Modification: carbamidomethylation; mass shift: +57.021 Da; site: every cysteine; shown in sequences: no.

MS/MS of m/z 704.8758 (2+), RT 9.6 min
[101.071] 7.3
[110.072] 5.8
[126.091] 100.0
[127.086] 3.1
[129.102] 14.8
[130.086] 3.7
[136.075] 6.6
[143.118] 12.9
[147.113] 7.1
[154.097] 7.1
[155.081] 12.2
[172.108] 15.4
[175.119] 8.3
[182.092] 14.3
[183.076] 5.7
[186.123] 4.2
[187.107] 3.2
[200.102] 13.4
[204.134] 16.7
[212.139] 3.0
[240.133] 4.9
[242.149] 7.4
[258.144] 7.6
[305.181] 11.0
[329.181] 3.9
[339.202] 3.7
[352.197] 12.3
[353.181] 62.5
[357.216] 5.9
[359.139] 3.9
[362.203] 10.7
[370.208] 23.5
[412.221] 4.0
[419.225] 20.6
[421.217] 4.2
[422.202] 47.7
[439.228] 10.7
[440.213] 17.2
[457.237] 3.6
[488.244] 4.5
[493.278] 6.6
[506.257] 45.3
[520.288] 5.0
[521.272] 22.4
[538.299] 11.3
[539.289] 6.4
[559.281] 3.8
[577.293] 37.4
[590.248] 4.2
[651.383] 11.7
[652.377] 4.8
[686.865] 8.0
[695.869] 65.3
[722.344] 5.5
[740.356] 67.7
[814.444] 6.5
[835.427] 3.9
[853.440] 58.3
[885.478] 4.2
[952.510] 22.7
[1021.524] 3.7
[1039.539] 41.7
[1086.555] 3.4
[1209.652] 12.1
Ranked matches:
1. QAK(ac)SVIYASGGTGK 0.99
Formula: C61H101N17O21
Precursor mass error: +0.9 ppm
Intensity explained: 84%
Bond coverage: 12 of 13
Protein match: Succinate dehydrogenase flavoprotein subunit (dhsA, Q9KZ90)
Residues: 194-207
Measured neutral mass: 1407.737 Da
Peptide ends: one end was not made by the enzyme
Assignments:
ion	m/z
imm(K(ac)-17)	126.091
y8	740.356
parent-18^2	695.869
b3-17	353.181
y9	853.440
y6	506.257
y11	1039.539
y7	577.293
b3	370.208
y10	952.510
y5	419.225
b4-17	440.213
y2	204.134
a2	172.108
y1-18	129.102
b2-18	182.092
b2	200.102
imm(K(ac))	143.118
b3-18	352.197
y12	1209.652
b6-18	651.383
b5-18	538.299
y3	305.181
y4	362.203
b4-18	439.228
internal K(ac)S	258.144
internal AK(ac)	242.149
a1	101.071
y1	147.113
imm(Y)	136.075
b7-18	814.444
internal K(ac)SV	357.216
b2-17	183.076
y8-18	722.344
internal K(ac)S-18	240.133
y6-18	488.244
y2-18	186.123
b8-18	885.478
internal AK(ac)S	329.181
y9-18	835.427
y7-18	559.281
y11-18	1021.524
y1-17	130.086
internal K(ac)SV-18	339.202
b4	457.237
b11-18	1086.555
y2-17	187.107

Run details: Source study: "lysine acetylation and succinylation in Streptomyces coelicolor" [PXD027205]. Material from Streptomyces coelicolor was analysed. The study maps lysine acetylation and succinylation in Streptomyces coelicolor and tests how deleting the sirtuin-type deacylases CobB1 and CobB2 changes them. Wild type was profiled for the acetylome, and wild type, ∆SccobB1 and ∆SccobB2 were quantified in three biological replicates after antibody enrichment of acetylated or succinylated peptides. Mycelium from TSB with 50 mM glucose was lysed in urea buffer with deacetylase inhibitors, TCA-precipitated and trypsin-digested. Acetyl- or succinyl-lysine peptides were enriched with antibody beads and run by nanoLC-MS/MS, data-dependent top 20, on a Q Exactive Orbitrap. Recorded for this sample: strain: M145; material: mycelium cells; medium: TSB with 50 mM glucose; time: log phase, 2 days. Proteins were digested with trypsin. Fragmentation by HCD; spectra measured on Q Exactive HF-X.